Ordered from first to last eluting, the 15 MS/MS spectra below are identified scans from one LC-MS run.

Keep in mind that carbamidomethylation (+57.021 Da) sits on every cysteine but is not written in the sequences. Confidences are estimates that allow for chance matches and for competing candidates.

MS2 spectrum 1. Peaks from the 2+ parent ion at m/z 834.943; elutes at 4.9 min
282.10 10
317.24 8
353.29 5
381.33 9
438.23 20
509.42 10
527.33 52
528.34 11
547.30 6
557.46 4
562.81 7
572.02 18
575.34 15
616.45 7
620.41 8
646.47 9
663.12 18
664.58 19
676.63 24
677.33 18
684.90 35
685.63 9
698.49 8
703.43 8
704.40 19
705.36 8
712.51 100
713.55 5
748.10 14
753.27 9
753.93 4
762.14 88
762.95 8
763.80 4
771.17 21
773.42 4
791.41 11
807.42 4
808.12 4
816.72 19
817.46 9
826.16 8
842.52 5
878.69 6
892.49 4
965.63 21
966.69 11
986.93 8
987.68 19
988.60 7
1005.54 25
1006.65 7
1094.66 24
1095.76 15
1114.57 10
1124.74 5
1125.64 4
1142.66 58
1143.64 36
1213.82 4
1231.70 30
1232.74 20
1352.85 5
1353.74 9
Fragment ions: y(3) at 317.24 | y(5) at 527.33 | y(6) at 664.58 | y(8) at 878.69 | y(9) at 965.63 | y(10) at 1094.66 | y(11) at 1231.70 | y(11)++ at 616.45 | y(12)++ at 684.90 | b(5) at 438.23 | b(6) at 575.34 | b(7) at 704.40 | b(8) at 791.41 | b(9) at 892.49 | b(10) at 1005.54 | b(11) at 1142.66 | b(11)++ at 572.02 | b(12)++ at 620.41 | b(13) at 1352.85 | b(14)++ at 712.51 | b(15)++ at 762.14 | y(5)-H2O at 509.42 | y(6)-H2O at 646.47 | y(11)-H2O at 1213.82 | y(14)-H2O++ at 753.93 | b(6)-H2O at 557.46 | b(8)-H2O at 773.42 | a(6) at 547.30 | a(11) at 1114.57 | p-H2O++ at 826.16 | y(5) isotope at 528.34 | b(7) isotope at 705.36 | y(9) isotope at 966.69 | b(10) isotope at 1006.65 | y(10) isotope at 1095.76 | b(11) isotope at 1143.64 | y(11) isotope at 1232.74
Sequence: SGGVHHESTIHPLAVK
Certainty: near certain
Other possibilities: none close

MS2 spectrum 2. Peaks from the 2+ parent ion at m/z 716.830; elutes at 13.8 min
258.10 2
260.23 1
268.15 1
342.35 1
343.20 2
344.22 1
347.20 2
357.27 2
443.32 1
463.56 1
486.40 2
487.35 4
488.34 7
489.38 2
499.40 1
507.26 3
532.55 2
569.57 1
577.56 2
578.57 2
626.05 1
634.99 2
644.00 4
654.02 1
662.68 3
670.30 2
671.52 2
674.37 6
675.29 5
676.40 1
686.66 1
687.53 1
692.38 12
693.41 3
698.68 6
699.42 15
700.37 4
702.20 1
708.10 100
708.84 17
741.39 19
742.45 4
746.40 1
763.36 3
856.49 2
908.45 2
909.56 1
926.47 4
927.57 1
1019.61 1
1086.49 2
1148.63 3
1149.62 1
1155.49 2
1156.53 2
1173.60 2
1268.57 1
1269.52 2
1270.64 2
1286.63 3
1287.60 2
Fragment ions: y(3) at 347.20 | y(4) at 507.26 | y(5) at 670.30 | y(6) at 741.39 | y(9) at 1148.63 | b(5) at 692.38 | b(6) at 763.36 | b(7) at 926.47 | b(8) at 1086.49 | b(9) at 1173.60 | b(5)-H2O at 674.37 | b(9)-H2O at 1155.49 | b(9)-NH3 at 1156.53 | b(10)-NH3 at 1269.52 | p-H2O++ at 708.10 | b(5) isotope at 693.41 | y(6) isotope at 742.45 | b(7) isotope at 927.57 | y(9) isotope at 1149.62 | b(10)-NH3 isotope at 1270.64
Sequence: QREYDAYCSLK
Certainty: near certain
Other possibilities: none close

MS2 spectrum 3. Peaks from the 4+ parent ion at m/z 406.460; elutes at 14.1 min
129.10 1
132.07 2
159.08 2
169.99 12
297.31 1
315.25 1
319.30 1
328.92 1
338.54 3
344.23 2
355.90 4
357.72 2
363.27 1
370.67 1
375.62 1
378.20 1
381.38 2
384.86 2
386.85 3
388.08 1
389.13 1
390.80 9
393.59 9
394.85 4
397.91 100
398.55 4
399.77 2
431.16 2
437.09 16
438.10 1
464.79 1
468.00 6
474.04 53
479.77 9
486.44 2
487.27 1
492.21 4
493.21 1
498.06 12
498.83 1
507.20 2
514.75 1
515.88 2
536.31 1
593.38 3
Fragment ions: y(2)++ at 169.99 | y(5) at 593.38 | y(13)+++ at 479.77 | b(9)++ at 515.88 | y(3) or y(12)+++ at 437.09
Sequence: WQSGVHTPHGVVYR
Certainty: near certain
Other possibilities: none close

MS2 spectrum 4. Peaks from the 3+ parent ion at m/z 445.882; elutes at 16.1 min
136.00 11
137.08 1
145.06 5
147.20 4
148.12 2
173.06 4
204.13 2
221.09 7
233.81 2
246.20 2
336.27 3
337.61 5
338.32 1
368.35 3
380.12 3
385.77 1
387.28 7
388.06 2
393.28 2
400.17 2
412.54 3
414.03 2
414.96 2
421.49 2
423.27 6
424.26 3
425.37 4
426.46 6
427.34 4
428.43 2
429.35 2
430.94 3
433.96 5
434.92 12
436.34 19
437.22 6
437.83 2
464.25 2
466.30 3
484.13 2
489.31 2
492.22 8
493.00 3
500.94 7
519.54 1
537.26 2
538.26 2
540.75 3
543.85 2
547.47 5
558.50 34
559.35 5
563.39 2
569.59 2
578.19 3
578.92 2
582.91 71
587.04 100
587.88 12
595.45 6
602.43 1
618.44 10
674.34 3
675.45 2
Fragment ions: y(1) at 147.20 | y(4) at 537.26 | y(5) at 674.34 | y(6)++ at 387.28 | y(8)++ at 500.94 | y(9)++ at 558.50 | y(10)++ at 587.04 | b(2) at 221.09 | b(3) at 336.27 | a(4) or y(7)++ at 436.34 | y(8)-NH3++ or y(8)-H2O++ at 492.22 | immonium Y at 136.00
Sequence: YGDQVVHFQDK
Certainty: near certain
Other possibilities: none close

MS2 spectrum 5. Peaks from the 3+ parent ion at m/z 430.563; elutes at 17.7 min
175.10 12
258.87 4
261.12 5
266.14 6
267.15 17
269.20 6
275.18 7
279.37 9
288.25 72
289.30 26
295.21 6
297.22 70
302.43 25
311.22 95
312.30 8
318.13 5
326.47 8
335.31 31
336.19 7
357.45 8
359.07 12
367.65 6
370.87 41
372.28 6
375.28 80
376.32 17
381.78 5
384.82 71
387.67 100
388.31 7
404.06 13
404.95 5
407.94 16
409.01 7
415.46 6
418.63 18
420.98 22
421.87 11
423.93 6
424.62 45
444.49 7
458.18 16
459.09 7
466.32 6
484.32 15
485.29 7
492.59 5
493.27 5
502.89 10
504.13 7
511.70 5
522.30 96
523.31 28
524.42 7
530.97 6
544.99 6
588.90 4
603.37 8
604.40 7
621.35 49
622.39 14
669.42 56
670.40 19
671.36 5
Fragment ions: y(1) at 175.10 | y(2) at 288.25 | y(3) at 375.28 | y(4) at 522.30 | y(5) at 669.42 | y(5)++ at 335.31 | y(6)++ at 404.06 | y(8)++ at 502.89 | y(9)+++ at 387.67 | b(4) at 484.32 | b(5) at 621.35 | b(5)++ at 311.22 | b(6)++ at 384.82 | b(7)++ at 458.18 | b(2)-NH3 at 269.20 | b(4)-H2O at 466.32 | b(5)-H2O at 603.37 | b(5)-H2O++ at 302.43 | p-H2O+++ at 424.62 | y(3) isotope at 376.32 | b(4) isotope at 485.29 | y(4) isotope at 523.31 | b(5) isotope at 622.39 | y(5) isotope at 670.40
Sequence: ERPTHFFSLR
Certainty: near certain
Other possibilities: none close

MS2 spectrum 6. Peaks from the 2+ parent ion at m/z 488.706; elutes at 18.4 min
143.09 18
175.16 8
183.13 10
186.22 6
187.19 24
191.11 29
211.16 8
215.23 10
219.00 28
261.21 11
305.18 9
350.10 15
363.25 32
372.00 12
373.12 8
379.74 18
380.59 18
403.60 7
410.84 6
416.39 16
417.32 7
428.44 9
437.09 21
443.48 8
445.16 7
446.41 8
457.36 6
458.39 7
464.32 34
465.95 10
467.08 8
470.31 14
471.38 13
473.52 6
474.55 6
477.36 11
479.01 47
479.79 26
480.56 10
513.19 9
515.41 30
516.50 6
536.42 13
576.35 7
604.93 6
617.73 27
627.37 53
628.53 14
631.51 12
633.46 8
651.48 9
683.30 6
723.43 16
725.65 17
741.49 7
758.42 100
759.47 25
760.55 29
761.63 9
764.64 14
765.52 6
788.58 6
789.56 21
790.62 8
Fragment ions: y(1) at 175.16 | y(4) at 464.32 | y(5) at 627.37 | y(6) at 758.42 | y(6)++ at 379.74 | y(7)++ at 445.16 | b(2) at 219.00 | b(3) at 350.10 | b(4) at 513.19 | a(2) at 191.11 | y(5) isotope at 628.53 | y(6) isotope at 759.47
Sequence: SMMYSMAR
Certainty: near certain
Other possibilities: none close

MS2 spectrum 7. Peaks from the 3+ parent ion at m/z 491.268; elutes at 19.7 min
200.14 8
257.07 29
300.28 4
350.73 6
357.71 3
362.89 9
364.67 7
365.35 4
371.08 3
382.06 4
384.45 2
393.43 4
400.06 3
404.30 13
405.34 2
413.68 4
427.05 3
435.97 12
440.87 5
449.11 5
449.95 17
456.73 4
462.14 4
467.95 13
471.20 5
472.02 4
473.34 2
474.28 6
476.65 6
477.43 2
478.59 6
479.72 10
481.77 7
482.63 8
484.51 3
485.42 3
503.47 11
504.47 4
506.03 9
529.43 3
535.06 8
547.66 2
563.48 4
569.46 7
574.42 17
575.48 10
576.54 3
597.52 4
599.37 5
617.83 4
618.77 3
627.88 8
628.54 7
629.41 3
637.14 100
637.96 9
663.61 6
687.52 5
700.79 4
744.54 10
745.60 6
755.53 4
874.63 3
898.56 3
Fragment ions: y(4) at 404.30 | y(5) at 503.47 | y(6) at 574.42 | y(7) at 687.52 | y(8) at 744.54 | y(10)++ at 506.03 | y(11)++ at 563.48 | y(12)++ at 637.14 | y(13)+++ at 467.95 | b(2) at 200.14 | b(5) at 599.37 | b(8) at 898.56 | b(8)++ at 449.95 | b(10)++ at 535.06 | y(4) isotope at 405.34 | y(5) isotope at 504.47 | y(8) isotope at 745.60
Sequence: AKFDHEGLAVSLGK
Certainty: near certain
Other possibilities: none close

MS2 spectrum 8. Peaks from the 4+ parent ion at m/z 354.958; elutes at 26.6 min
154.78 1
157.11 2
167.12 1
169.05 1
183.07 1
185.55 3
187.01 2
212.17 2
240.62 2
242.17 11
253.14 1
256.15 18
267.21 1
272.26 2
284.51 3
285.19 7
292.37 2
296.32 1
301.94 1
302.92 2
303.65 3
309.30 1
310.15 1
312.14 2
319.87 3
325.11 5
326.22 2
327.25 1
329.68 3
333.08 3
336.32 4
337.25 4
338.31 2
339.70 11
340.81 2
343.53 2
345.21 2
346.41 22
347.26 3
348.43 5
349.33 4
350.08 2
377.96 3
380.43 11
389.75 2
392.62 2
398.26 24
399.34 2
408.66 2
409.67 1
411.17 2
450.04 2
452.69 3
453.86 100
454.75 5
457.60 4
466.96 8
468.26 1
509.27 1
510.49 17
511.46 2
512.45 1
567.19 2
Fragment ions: y(7)++ at 380.43 | y(8)++ at 453.86 | y(9)++ at 510.49 | b(2) at 285.19 | b(3) at 398.26 | b(4)++ at 256.15 | y(2)-H2O at 242.17 | b(3) isotope at 399.34
Sequence: RQLLFFHAGSLK
Certainty: very likely
Other possibilities: none close

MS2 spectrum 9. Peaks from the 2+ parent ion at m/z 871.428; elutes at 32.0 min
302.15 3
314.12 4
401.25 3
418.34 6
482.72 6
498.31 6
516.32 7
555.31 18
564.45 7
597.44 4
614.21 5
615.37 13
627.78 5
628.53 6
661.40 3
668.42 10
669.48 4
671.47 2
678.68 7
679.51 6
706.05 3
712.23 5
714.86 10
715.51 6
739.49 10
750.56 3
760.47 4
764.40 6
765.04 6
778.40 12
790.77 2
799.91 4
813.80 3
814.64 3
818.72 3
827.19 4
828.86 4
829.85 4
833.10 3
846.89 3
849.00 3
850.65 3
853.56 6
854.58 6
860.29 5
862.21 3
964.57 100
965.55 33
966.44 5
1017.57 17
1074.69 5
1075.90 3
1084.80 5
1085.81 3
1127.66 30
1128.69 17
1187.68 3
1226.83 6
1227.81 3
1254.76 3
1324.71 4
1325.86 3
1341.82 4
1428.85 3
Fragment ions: y(3) at 418.34 | y(4) at 555.31 | y(5) at 668.42 | y(6) at 739.49 | y(8) at 964.57 | y(9) at 1127.66 | y(9)++ at 564.45 | y(10) at 1226.83 | y(11) at 1341.82 | y(11)++ at 671.47 | y(12) at 1428.85 | y(12)++ at 714.86 | b(3) at 314.12 | b(5) at 516.32 | b(6) at 615.37 | b(7) at 778.40 | b(10) at 1074.69 | b(11) at 1187.68 | b(5)-H2O at 498.31 | b(6)-H2O at 597.44 | b(7)-H2O at 760.47 | y(5) isotope at 669.48 | y(8) isotope at 965.55 | y(9) isotope at 1128.69 | y(10) isotope at 1227.81
Sequence: DVVSDVYPQALHNER
Certainty: near certain
Other possibilities: none close

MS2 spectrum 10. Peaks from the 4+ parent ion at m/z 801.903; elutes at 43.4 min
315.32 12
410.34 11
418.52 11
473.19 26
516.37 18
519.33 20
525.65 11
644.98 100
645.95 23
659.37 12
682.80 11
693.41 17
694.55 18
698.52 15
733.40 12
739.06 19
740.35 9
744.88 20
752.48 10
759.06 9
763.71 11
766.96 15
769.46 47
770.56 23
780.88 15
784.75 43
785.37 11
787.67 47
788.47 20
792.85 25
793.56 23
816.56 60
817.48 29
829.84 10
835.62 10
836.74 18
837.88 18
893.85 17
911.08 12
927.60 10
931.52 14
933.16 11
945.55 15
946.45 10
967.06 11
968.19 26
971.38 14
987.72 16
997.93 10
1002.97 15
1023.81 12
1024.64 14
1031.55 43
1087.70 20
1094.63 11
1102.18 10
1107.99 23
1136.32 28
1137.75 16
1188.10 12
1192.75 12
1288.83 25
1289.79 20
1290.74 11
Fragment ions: y(9) at 1031.55 | y(9)++ at 516.37 | y(13)++ at 766.96 | y(14)++ at 816.56 | y(20)++ at 1107.99 | b(6) at 698.52 | b(7) at 835.62 | b(7)++ at 418.52 | b(13)++ at 694.55 | b(15)++ at 787.67 | b(18)++ at 967.06 | b(18)+++ at 644.98 | b(19)++ at 1023.81 | b(20)++ at 1087.70 | b(21)++ or y(21)++ at 1136.32
Sequence: LRTDIVHVGPIDAADVMELQPSEGHDHPR
Certainty: very likely
Other possibilities: none close

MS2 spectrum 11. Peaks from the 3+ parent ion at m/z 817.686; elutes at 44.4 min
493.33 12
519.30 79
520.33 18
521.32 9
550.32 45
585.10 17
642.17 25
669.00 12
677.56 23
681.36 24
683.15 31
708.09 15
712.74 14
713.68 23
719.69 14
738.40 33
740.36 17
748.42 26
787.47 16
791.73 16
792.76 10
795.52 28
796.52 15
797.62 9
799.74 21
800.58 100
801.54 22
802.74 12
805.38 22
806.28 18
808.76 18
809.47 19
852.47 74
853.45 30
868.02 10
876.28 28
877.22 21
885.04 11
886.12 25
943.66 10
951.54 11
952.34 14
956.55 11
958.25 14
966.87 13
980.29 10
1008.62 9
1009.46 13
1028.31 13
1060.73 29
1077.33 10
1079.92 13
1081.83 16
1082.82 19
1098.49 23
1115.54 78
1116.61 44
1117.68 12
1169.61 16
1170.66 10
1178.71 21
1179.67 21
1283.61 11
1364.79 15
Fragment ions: y(5) at 493.33 | y(6) at 550.32 | y(7) at 681.36 | y(8) at 738.40 | y(9) at 795.52 | y(10) at 852.47 | y(12)++ at 519.30 | y(15)++ at 677.56 | y(17)++ at 748.42 | y(20)++ at 885.04 | b(6) at 740.36 | b(10) at 1098.49 | b(12) at 1283.61 | b(13)++ at 708.09 | b(15)++ at 800.58 | b(18)++ at 886.12 | b(19)++ at 951.54 | b(21)++ at 1008.62 | b(9)-H2O at 1009.46 | b(11) or y(24)++ at 1169.61 | y(9) isotope at 796.52 | y(10) isotope at 853.45
Sequence: IYDQYGSEAAANMNAGGGMGGFGGR
Certainty: near certain
Other possibilities: none close

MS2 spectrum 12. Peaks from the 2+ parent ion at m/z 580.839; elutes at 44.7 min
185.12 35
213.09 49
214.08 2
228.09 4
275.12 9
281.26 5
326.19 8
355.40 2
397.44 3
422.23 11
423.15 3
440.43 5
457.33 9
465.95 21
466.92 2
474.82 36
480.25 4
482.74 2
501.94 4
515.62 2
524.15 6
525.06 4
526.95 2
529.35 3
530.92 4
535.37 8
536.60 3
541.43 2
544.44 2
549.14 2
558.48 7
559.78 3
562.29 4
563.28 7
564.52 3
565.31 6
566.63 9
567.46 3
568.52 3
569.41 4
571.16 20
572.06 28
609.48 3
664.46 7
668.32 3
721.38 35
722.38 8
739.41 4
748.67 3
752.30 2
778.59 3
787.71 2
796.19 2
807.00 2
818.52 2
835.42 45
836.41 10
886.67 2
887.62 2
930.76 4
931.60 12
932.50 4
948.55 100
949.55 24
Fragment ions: y(3) at 275.12 | y(5) at 535.37 | y(7) at 721.38 | y(8) at 835.42 | y(9) at 948.55 | y(9)++ at 474.82 | b(2) at 213.09 | b(3) at 326.19 | b(7) at 739.41 | y(9)-H2O++ at 465.95 | b(5)-NH3 at 480.25 | a(2) at 185.12 | y(4) or b(4)-H2O at 422.23 | p-H2O++ at 572.06 | y(8) isotope at 836.41 | y(9) isotope at 949.55
Sequence: LVLNGELFGAK
Certainty: near certain
Other possibilities: none close

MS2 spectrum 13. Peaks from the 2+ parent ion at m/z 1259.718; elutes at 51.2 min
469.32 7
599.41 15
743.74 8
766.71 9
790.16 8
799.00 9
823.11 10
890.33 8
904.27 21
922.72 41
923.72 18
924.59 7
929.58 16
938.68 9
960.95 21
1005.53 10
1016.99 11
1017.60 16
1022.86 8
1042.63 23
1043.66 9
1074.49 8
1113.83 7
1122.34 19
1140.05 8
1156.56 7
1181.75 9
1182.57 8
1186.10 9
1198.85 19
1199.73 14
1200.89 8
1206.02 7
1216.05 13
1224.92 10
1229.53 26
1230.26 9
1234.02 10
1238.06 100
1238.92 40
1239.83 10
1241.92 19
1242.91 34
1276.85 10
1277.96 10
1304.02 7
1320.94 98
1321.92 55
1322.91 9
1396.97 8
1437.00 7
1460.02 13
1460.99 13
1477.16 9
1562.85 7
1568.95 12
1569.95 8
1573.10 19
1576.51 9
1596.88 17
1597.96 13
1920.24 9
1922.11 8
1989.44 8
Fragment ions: y(5) at 599.41 | y(8) at 922.72 | y(12) at 1320.94 | y(13) at 1477.16 | y(17)++ at 1005.53 | y(19)++ at 1122.34 | b(7) at 766.71 | b(8) at 929.58 | b(9) at 1042.63 | b(10) at 1198.85 | b(12) at 1396.97 | b(14) at 1596.88 | b(14)++ at 799.00 | b(16)++ at 904.27 | b(17) at 1920.24 | y(4)-NH3 at 469.32 | y(11)-H2O at 1206.02 | y(12)-NH3 at 1304.02 | y(13)-NH3 at 1460.02 | y(14)-NH3 at 1573.10 | b(10)-NH3 at 1181.75 | a(14) at 1568.95 | y(8) isotope at 923.72 | b(9) isotope at 1043.66 | b(10)-NH3 isotope at 1182.57 | b(10) isotope at 1199.73 | y(12) isotope at 1321.92 | y(13)-NH3 isotope at 1460.99 | b(14) isotope at 1597.96
Sequence: FGAPHQQYLRPTTVPLILPTLR
Certainty: near certain
Other possibilities: none close

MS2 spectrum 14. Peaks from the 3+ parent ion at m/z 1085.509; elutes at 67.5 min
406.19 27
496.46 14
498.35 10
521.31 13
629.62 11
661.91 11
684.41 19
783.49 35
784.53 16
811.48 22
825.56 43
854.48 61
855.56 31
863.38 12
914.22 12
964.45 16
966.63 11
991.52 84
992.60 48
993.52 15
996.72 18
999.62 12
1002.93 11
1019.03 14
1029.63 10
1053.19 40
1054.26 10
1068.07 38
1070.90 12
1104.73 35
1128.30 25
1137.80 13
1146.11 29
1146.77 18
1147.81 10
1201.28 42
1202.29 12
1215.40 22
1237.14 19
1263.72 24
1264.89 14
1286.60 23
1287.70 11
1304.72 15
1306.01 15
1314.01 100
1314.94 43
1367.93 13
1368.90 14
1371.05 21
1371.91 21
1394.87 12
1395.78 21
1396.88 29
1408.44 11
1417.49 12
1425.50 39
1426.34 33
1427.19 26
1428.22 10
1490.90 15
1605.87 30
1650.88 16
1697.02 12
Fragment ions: y(3) at 406.19 | y(4) at 521.31 | y(5) at 684.41 | y(6) at 783.49 | y(7) at 854.48 | y(8) at 991.52 | y(8)++ at 496.46 | y(9) at 1104.73 | y(11) at 1304.72 | y(14)++ at 825.56 | y(17)++ at 996.72 | y(18)++ at 1053.19 | y(19)++ at 1146.11 | y(22)++ at 1314.01 | y(23)++ at 1371.05 | y(23)+++ at 914.22 | b(9) at 964.45 | b(11) at 1263.72 | b(13) at 1490.90 | b(14) at 1605.87 | b(21)++ at 1201.28 | b(24)++ at 1367.93 | b(25)++ at 1425.50 | b(5)-NH3 at 498.35 | y(6) isotope at 784.53 | y(7) isotope at 855.56 | y(8) isotope at 992.60 | b(11) isotope at 1264.89
Sequence: AENSLNPTHWLNIDANCSLLHAVYDACR
Certainty: near certain
Other possibilities: none close

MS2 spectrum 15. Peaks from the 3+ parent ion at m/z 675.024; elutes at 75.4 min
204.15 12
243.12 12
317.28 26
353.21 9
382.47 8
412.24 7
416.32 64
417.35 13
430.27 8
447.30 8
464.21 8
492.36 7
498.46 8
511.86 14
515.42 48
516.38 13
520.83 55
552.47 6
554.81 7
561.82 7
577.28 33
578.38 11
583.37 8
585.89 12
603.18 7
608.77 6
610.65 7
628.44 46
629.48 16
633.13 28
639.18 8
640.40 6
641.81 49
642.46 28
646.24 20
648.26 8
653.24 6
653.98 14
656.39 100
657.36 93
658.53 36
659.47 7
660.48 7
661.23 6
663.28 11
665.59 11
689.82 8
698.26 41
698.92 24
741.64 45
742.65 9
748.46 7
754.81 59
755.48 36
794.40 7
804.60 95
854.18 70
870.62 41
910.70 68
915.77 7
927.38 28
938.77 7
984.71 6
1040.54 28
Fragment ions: y(2) at 204.15 | y(3) at 317.28 | y(4) at 416.32 | y(5) at 515.42 | y(6) at 628.44 | y(7) at 741.64 | y(8) at 870.62 | b(7) at 927.38 | b(7)++ at 464.21 | b(8) at 1040.54 | b(8)++ at 520.83 | b(9)++ at 577.28 | b(10)++ at 641.81 | b(11)++ at 698.26 | b(12)++ at 754.81 | b(13)++ at 804.60 | b(14)++ at 854.18 | b(15)++ at 910.70 | y(5)-NH3 at 498.46 | y(13)-H2O++ at 748.46 | b(5)-NH3 at 653.24 | b(8)-H2O++ at 511.86 | a(3) at 353.21 | y(4) isotope at 417.35 | y(5) isotope at 516.38 | y(6) isotope at 629.48 | y(7) isotope at 742.65
Sequence: NHEECEQLLELLVVLGK
Certainty: near certain
Other possibilities: none close

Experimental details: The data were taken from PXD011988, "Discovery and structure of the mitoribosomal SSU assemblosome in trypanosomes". The analysed material came from Trypanosoma brucei brucei TREU927. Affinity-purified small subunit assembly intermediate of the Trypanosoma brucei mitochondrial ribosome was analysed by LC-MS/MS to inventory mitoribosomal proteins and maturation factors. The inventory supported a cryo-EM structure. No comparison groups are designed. Recorded for this sample: strain: TREU927; material: affinity-purified mitoribosomal small subunit assembly intermediate. Proteins were digested with trypsin. Mass spectrometer used: LTQ Orbitrap Elite. Expect fragment mass errors of up to 0.5 m/z.